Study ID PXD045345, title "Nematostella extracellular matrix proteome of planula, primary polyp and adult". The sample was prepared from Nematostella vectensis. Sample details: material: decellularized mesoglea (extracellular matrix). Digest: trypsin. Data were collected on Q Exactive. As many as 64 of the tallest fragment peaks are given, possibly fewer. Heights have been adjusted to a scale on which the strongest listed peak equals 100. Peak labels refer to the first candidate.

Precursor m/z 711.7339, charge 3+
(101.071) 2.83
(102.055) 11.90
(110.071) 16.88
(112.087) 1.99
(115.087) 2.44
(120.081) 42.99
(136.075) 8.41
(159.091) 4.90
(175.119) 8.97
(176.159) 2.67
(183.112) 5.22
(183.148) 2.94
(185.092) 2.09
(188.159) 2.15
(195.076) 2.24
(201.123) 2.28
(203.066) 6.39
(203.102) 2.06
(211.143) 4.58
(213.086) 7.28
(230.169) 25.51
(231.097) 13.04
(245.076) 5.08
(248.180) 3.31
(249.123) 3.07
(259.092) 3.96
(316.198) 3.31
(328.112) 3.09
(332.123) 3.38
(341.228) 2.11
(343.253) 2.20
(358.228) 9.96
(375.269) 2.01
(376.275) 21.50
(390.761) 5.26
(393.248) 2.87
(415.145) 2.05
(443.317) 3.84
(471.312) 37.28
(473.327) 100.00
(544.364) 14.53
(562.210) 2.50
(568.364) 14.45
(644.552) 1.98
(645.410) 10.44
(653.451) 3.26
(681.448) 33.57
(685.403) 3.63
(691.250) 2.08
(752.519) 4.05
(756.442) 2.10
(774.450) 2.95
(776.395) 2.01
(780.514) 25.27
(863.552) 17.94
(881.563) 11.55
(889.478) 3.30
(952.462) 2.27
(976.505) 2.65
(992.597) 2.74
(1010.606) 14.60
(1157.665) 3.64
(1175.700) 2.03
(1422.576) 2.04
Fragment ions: 101.07 -> immonium Q | 102.06 -> immonium E | 120.08 -> immonium F | 183.11 -> int VT-18 | 183.15 -> int LP-28 | 201.12 -> int VT | 203.07 -> int SD | 203.10 -> int TE-28 | 211.14 -> int LP | 213.09 -> int TE-18 | 230.17 -> whole tag | 231.10 -> int TE | 245.08 -> int DE | 358.23 -> b1 | 376.28 -> y1 | 443.32 -> a2 | 471.31 -> b2 | 473.33 -> y2 | 544.36 -> y3 | 568.36 -> b3 | 645.41 -> y4 | 653.45 -> a4 | 681.45 -> b4 | 752.52 -> a5 | 756.44 -> y5-18 | 774.45 -> y5 | 780.51 -> b5 | 863.55 -> b6-18 | 881.56 -> b6 | 889.48 -> y6 | 976.51 -> y7 | 992.60 -> b7-18 | 1010.61 -> b7 | 1157.67 -> b8
Sequences that fit:
1. (+229.16)-QLPLVTEFSDETAPK(+229.16) (99%)
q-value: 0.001
From protein: Protein disulfide-isomerase (NEMVEDRAFT_v1g118540, A7SHH5)
Residues: 229-243
Protein's organism: Nematostella vectensis
Measured neutral mass: 2132.180 Da